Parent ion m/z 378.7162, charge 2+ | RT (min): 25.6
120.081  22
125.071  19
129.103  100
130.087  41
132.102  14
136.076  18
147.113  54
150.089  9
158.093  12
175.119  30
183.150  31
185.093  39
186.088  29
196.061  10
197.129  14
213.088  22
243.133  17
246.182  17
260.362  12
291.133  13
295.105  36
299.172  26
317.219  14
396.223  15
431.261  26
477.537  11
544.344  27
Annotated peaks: y1 +K 147.113; y2 +V 246.182; y3 +A 317.219; y4 +N 431.261; y5 +I 544.344; b2 +DP 213.088; y1-H2O 129.103; y1-NH3 130.087; a2 185.093; internal INA 299.172; internal PINA 396.223
Proposed sequence: DPINAVK [0.99]
Modified residues: none
Elemental formula: C33H57N9O11
Precursor error: +0.1 ppm
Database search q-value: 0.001
Precursor neutral mass: 755.418 Da

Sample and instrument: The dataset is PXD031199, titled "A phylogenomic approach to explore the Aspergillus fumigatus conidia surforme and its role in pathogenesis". Experimental condition: material: conidial surface peptides (trypsin shaving); medium: potato dextrose agar. Digestion: trypsin. Acquisition was done on Q Exactive HF.